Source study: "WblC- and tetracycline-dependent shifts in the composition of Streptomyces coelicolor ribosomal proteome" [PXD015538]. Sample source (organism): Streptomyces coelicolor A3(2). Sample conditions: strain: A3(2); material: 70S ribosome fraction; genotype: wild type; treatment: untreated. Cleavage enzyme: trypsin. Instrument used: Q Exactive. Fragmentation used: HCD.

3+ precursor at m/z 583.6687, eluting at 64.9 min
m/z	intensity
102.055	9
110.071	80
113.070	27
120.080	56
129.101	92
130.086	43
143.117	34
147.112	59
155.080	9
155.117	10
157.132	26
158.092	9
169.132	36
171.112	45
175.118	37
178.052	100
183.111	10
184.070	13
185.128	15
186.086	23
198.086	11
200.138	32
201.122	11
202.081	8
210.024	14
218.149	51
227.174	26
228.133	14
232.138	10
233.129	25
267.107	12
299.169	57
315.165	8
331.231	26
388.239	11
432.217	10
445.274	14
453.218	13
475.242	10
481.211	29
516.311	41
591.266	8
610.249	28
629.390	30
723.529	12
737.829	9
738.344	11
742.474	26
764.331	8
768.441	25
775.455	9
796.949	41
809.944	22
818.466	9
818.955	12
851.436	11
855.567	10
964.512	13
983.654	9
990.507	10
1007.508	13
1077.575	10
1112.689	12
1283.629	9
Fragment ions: no assignments
Proposed sequence: not identified
Neutral mass: 1747.984 Da